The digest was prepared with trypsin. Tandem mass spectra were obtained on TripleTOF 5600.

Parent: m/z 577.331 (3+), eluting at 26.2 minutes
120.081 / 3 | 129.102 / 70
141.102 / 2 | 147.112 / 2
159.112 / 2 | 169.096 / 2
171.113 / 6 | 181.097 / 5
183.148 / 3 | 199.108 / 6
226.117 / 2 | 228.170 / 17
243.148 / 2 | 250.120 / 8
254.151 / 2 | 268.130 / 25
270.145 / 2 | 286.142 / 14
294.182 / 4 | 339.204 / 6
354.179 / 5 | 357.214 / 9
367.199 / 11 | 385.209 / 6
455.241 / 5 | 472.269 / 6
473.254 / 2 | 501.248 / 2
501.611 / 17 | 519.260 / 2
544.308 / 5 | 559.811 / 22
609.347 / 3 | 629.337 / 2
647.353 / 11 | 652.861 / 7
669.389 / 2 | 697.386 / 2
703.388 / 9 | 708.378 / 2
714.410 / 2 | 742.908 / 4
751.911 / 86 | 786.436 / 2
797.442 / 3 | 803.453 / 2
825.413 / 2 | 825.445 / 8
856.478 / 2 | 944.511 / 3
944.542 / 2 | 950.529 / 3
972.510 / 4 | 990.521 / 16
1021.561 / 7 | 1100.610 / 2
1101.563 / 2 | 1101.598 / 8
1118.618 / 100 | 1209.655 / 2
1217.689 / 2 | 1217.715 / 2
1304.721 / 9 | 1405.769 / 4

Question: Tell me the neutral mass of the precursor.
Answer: By the relation M = (m/z − 1.00728) × 3, M is 1728.971 Da.

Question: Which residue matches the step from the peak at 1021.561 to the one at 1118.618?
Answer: The step is 97.057; proline (P) has residue mass 97.053 and matches it.

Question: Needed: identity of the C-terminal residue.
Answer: Lysine, written K.

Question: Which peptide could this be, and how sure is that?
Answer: VKPTSVPAFRPGAQFK 0.99

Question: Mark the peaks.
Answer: 120.081 (immonium F), 129.102 (y1-H2O), 141.102 (int. PA-CO), 147.112 (y1), 169.096 (int. PA), 171.113 (int. PT-CO), 181.097 (int. PT-H2O), 199.108 (int. PT), 226.117 (int. PGA), 228.170 (b2), 268.130 (int. PTS-H2O), 286.142 (int. PTS), 294.182 (y2), 354.179 (int. PGAQ), 385.209 (int. PTSV), 472.269 (int. PAFR), 501.248 (int. PGAQF), 501.611 (y14³⁺), 544.308 (y15³⁺), 559.811 (y10²⁺), 609.347 (y11²⁺), 647.353 (y6), 652.861 (y12²⁺), 703.388 (y13²⁺), 742.908 (y14-H2O²⁺), 751.911 (y14²⁺), 786.436 (y7-NH3), 803.453 (y7), 950.529 (y8), 1021.561 (y9), 1101.598 (y10-NH3), 1118.618 (y10), 1217.689 (y11), 1304.721 (y12), 1405.769 (y13)